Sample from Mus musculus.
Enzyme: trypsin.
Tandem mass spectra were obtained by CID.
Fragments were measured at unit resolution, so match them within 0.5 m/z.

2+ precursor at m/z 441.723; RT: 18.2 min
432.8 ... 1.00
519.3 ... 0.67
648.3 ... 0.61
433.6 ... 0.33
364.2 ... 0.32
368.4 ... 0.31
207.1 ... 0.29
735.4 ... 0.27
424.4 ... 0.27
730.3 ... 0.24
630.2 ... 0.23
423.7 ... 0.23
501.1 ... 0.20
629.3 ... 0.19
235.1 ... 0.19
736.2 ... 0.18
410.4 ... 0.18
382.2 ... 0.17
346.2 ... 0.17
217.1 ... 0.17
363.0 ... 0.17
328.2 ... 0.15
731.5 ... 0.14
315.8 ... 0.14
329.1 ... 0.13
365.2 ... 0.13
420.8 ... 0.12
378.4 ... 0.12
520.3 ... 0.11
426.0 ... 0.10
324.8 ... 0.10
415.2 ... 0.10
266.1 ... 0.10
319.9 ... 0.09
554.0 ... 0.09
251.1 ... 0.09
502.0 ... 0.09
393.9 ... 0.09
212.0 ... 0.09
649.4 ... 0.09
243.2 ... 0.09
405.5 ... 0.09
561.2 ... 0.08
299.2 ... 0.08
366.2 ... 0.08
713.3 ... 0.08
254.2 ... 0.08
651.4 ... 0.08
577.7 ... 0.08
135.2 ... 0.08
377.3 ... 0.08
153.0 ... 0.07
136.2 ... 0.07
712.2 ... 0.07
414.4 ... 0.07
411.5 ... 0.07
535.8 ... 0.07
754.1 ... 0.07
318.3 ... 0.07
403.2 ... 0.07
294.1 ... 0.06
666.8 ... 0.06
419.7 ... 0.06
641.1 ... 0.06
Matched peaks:
* 153.0 = y(1) +K[Label:13C(6)]
* 254.2 = y(2) +T
* 382.2 = y(3) +Q
* 519.3 = y(4) +H
* 648.3 = y(5) +E
* 324.8 = y(5)^2
* 735.4 = y(6) +S
* 368.4 = y(6)^2
* 235.1 = b(2) +FS
* 364.2 = b(3) +E
* 501.1 = b(4) +H
* 629.3 = b(5) +Q
* 730.3 = b(6) +T
* 135.2 = y(1)-H2O
* 217.1 = b(2)-H2O
* 346.2 = b(3)-H2O
* 712.2 = b(6)-H2O
* 713.3 = b(6)-NH3
* 207.1 = a(2)
* 432.8 = prec-H2O^2
* 502.0 = b(4)+i
* 520.3 = y(4)+i
* 649.4 = y(5)+i
Ranking:
* FSEHQTK[Label:13C(6)]	0.99
Mods: a heavy SILAC label on K7
Matched intensity: 55%
Source protein: Collagen alpha-3(VI) chain (Col6a3, E9PWQ3)
Protein positions: 889-895
Taxon: Mus musculus
Stretches of unproven order: none